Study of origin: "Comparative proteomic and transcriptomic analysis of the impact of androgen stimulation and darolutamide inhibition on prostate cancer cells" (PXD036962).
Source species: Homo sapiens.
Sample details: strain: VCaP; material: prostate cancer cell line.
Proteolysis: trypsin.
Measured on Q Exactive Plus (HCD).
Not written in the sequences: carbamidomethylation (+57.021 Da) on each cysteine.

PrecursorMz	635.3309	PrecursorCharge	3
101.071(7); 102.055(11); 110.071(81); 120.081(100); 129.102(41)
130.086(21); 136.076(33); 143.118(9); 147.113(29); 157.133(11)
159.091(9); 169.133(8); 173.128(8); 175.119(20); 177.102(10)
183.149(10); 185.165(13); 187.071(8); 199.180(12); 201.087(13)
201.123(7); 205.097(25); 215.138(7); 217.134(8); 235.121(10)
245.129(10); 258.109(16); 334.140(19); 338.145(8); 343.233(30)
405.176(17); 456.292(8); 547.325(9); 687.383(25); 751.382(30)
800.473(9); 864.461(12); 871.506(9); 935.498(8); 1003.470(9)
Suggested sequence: HPFLVGLHYSFQTTEK (confidence 60%)
Neutral mass: 1902.971 Da
Fragment annotation: 120.081 immonium F, 110.071 immonium H, 129.102 y1-H2O, 136.076 immonium Y, 147.113 y1, 130.086 y1-NH3, 102.055 immonium E, 235.121 b2, 1003.470 y8, 101.071 immonium Q